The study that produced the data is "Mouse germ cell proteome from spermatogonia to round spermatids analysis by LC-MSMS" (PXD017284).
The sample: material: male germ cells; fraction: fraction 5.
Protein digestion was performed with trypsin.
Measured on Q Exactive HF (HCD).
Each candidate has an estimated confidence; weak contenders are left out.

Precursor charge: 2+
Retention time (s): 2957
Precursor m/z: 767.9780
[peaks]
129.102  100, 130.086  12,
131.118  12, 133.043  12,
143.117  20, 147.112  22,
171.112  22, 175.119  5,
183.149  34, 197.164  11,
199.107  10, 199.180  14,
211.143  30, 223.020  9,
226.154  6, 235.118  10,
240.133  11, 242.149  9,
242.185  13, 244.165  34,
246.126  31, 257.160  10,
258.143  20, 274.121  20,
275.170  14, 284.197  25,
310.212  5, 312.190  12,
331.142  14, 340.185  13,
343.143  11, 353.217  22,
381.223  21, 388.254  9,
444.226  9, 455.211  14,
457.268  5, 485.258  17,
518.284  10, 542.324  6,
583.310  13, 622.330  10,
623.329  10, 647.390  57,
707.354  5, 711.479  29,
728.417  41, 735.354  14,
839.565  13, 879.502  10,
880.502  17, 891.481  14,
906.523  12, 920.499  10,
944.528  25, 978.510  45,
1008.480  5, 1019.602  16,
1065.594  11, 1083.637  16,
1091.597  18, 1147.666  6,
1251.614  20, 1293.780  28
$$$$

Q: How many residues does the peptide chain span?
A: The peptide is 13 residues long.

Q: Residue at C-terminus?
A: K (lysine).

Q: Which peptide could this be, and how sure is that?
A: KLPLEDKPLLLQK
Confidence: 99%

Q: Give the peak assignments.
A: 147.112 (y1); 275.170 (y2); 388.254 (y3); 711.479 (y6); 839.565 (y7); 1083.637 (y9); 542.324 (y9++); 1293.780 (y11); 647.390 (y11++); 242.185 (b2); 129.102 (y1-H2O); 130.086 (y1-NH3); 257.160 (y2-H2O); 258.143 (y2-NH3); 340.185 (b6-NH3++); 455.211 (internal PLED); 583.310 (internal PLEDK)

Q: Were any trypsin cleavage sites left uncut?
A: 1; cleavage was missed after K1.

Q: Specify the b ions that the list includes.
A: b2.

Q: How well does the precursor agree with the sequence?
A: theoretical_mz=767.9820; error=-5.2 ppm.